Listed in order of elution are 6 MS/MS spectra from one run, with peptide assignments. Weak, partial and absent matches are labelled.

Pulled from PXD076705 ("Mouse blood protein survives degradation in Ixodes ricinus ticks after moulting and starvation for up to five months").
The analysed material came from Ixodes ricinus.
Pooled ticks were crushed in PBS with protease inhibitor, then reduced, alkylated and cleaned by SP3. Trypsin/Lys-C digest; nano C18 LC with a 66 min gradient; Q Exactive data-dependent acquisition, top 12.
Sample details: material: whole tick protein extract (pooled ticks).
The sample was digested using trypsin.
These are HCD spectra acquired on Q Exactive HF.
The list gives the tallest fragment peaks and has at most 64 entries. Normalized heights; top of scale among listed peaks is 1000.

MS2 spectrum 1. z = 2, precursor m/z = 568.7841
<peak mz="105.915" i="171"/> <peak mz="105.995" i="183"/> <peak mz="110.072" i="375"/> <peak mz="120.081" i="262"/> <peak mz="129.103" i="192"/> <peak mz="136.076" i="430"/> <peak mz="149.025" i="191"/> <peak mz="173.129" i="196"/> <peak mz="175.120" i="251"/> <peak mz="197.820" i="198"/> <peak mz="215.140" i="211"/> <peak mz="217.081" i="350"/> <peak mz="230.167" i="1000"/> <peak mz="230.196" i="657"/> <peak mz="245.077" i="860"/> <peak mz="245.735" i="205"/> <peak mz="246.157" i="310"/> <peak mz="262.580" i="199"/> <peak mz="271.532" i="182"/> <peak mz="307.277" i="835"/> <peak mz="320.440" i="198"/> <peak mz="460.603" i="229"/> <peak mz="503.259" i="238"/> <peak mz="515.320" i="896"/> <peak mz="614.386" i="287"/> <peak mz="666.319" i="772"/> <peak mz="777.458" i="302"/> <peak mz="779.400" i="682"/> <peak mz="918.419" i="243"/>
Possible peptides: {"DEILYQEAR": "very strong"}
PTMs: none
Explained intensity: 35%
Measured neutral mass: 1135.554 Da
Peaks accounted for: b2 at 245.077, y5 at 666.319, y6 at 779.400, Y immonium at 136.076, a2 at 217.081, y2 at 246.157, y1 at 175.120, y4 at 503.259

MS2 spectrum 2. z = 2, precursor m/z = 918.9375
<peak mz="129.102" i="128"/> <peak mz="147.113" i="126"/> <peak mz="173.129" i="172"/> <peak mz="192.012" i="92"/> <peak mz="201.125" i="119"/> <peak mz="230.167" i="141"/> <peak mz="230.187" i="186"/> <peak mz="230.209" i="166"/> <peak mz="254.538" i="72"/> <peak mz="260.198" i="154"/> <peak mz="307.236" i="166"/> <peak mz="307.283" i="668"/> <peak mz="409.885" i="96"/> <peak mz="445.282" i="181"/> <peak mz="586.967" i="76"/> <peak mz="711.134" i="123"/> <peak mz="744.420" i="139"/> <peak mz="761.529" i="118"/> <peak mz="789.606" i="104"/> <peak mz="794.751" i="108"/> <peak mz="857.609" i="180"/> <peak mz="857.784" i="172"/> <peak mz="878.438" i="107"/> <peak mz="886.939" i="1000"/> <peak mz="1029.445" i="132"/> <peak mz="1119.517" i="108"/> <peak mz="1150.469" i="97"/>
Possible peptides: {"SITDEERM[+15.9949]DGLEGQLK": "strong"}
PTMs: oxidation on M8
Explained intensity: 46%
Measured neutral mass: 1835.860 Da
Peaks accounted for: parent-CH4SO^2 at 886.939, y4 at 445.282, a2 at 173.129, y2 at 260.198, y7 at 744.420, b9-CH4SO at 1029.445, y1-H2O at 129.102, y1 at 147.113, b2 at 201.125, b10 at 1150.469

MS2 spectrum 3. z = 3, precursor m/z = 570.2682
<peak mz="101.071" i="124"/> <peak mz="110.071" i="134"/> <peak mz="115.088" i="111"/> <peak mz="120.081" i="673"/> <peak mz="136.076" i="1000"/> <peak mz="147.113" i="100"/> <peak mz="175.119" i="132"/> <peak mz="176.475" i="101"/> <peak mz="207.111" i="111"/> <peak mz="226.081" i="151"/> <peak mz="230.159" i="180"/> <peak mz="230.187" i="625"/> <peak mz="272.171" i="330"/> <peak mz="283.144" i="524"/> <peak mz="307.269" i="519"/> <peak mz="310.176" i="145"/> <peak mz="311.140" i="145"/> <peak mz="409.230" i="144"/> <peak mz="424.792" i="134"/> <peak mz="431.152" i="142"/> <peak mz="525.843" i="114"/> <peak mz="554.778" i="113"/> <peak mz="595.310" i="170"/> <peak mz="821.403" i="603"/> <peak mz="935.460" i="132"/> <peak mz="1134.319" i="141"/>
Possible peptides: {"FYYATQNPEWHPR": "very strong"}
PTMs: none
Explained intensity: 59%
Measured neutral mass: 1707.783 Da
Peaks accounted for: Y immonium at 136.076, F immonium at 120.081, y6 at 821.403, a2 at 283.144, y2 at 272.171, y4 at 595.310, b2 at 311.140, y3 at 409.230, H immonium at 110.071, y1 at 175.119, Q immonium at 101.071

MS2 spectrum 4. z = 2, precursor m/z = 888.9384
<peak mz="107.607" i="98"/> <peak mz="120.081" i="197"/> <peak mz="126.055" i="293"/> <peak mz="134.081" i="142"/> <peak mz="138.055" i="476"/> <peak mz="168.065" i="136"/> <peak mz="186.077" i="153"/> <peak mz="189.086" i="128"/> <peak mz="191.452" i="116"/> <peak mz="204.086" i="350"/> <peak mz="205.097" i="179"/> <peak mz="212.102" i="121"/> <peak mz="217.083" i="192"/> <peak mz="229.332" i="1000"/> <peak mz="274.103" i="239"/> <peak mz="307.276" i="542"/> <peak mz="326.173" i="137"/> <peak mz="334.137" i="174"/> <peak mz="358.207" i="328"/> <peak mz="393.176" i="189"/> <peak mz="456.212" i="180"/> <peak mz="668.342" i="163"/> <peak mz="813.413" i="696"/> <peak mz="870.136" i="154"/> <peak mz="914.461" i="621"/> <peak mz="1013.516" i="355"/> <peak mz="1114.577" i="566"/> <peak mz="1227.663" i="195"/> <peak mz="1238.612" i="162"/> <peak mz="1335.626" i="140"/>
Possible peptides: {"SEGFELTVTPTQEPNK": "very strong"}
PTMs: none
Explained intensity: 43%
Measured neutral mass: 1775.862 Da
Peaks accounted for: y7 at 813.413, y8 at 914.461, y10 at 1114.577, y3 at 358.207, b3 at 274.103, F immonium at 120.081, y11 at 1227.663, b2 at 217.083, int(PTQE) at 456.212, int(GF) at 205.097, a2 at 189.086, int(PN) at 212.102

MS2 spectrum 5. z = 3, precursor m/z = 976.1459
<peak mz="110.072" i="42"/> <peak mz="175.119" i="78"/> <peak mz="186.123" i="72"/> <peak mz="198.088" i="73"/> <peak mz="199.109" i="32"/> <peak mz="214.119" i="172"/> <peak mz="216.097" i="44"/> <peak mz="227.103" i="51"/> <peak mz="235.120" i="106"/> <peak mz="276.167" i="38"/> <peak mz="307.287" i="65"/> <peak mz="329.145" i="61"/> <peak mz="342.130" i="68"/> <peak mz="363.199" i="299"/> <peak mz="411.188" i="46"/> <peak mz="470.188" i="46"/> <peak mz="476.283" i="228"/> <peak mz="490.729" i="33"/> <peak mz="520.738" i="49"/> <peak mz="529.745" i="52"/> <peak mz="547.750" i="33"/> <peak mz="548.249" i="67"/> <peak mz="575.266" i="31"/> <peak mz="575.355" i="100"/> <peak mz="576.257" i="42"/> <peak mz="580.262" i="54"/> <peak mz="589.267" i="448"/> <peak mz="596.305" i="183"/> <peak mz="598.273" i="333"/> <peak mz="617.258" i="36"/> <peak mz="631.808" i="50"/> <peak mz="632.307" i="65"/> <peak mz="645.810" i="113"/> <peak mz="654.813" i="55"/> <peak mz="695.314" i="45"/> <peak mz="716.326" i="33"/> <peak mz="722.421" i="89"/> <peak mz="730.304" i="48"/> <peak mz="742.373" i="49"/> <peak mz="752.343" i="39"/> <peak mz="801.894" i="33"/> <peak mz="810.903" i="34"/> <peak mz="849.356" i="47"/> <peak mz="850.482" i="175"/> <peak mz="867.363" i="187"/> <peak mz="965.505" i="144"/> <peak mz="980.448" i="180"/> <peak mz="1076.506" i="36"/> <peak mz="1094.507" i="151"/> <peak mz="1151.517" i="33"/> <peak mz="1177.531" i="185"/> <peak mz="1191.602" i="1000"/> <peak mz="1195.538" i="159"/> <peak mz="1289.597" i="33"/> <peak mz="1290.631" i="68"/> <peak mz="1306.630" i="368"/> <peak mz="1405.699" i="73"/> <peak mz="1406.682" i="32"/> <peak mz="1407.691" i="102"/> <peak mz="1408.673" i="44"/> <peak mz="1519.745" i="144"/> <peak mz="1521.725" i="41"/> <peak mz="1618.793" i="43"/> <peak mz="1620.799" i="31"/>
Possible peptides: {"HPPTDFGDLNTLVNVDPEDQFVISTR": "very strong"}
PTMs: none
Explained intensity: 87%
Measured neutral mass: 2925.416 Da
Peaks accounted for: y10 at 1191.602, b11-H2O^2 at 589.267, y11 at 1306.630, b11^2 at 598.273, y3 at 363.199, y4 at 476.283, b8 at 867.363, b11-H2O at 1177.531, y10^2 at 596.305, b9 at 980.448, y7 at 850.482, int(VN) at 214.119, b11 at 1195.538, y13 at 1519.745, y8 at 965.505, b12-H2O^2 at 645.810, b2 at 235.120, b13 at 1407.691, y5 at 575.355, y6 at 722.421, y1 at 175.119, int(NT-H2O) at 198.088, y12 at 1405.699, int(VN-CO) at 186.123, int(DPE) at 342.130, b5 at 548.249, int(NVD) at 329.145, b12^2 at 654.813, int(PE) at 227.103, b8-H2O at 849.356, int(PPTD) at 411.188, int(PEDQ) at 470.188, b6 at 695.314, int(NT) at 216.097, y14 at 1618.793, H immonium at 110.072, b14 at 1521.725, b7 at 752.343, y2 at 276.167, int(PEDQF) at 617.258, b15^2 at 810.903, b15-H2O^2 at 801.894, b9^2 at 490.729, b10^2 at 547.750, int(PEDQFV) at 716.326, y11-NH3 at 1289.597, int(PT) at 199.109, b15 at 1620.799

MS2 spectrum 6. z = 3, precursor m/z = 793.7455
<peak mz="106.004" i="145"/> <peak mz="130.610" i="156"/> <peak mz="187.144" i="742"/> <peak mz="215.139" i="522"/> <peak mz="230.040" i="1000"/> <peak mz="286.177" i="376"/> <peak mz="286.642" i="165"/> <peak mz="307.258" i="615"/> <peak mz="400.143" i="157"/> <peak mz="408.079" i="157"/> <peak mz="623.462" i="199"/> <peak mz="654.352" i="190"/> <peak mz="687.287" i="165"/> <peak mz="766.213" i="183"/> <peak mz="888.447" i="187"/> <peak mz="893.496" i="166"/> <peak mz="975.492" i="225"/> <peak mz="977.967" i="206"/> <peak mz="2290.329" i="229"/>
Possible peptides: {"TLALLNSYESALQSSFGAELHK": "weak"}
Measured neutral mass: 2378.215 Da
Peaks accounted for: a2 at 187.144, b2 at 215.139, b3 at 286.177, y9 at 975.492, y6 at 654.352, y8 at 888.447